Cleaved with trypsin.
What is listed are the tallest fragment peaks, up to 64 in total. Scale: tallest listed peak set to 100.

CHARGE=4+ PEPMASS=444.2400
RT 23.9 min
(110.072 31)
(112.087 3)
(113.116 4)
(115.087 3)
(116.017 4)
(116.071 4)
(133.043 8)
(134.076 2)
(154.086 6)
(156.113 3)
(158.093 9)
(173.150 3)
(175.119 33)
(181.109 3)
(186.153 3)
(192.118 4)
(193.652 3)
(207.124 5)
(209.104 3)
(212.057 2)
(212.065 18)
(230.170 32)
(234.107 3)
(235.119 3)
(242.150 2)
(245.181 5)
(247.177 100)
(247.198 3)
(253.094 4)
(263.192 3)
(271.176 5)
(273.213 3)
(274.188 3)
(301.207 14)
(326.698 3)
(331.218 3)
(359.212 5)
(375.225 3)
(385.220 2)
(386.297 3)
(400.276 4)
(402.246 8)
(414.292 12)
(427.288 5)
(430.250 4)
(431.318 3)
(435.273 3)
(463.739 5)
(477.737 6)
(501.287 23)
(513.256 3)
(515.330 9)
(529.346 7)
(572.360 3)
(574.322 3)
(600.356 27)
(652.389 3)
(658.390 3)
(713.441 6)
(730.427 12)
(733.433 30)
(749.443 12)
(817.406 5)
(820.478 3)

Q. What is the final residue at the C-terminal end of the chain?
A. Arginine, symbol R.

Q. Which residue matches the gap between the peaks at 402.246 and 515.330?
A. Gap 113.084: leucine or isoleucine (L/I), residue mass 113.084.

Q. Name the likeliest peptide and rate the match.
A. [+229.1629]-AIC[+57.0215]QDHAPHLQVR (0.99)

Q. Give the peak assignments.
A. 175.119 y1; 230.170 cleaved tag; 110.072 immonium H; 301.207 b1; 414.292 b2; 749.443 y6; 515.330 y4; 158.093 y1-NH3; 402.246 y3; 133.043 immonium C(cam); 477.737 b6 2+; 817.406 b5; 273.213 a1; 386.297 a2; 820.478 y7; 574.322 b3; 652.389 y5; 112.087 immonium R-NH3; 513.256 b7 2+; 326.698 y5 2+; 274.188 y2; 375.225 y6 2+; 385.220 y3-NH3

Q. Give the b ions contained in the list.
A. b1, b2, b3, b5, b6 and b7.

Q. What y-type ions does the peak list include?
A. y1, y2, y3, y4, y5, y6 and y7.

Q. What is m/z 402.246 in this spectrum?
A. m/z: 402.246 | Ion: y3 | Description: the last 3 residues (QVR), charge 1+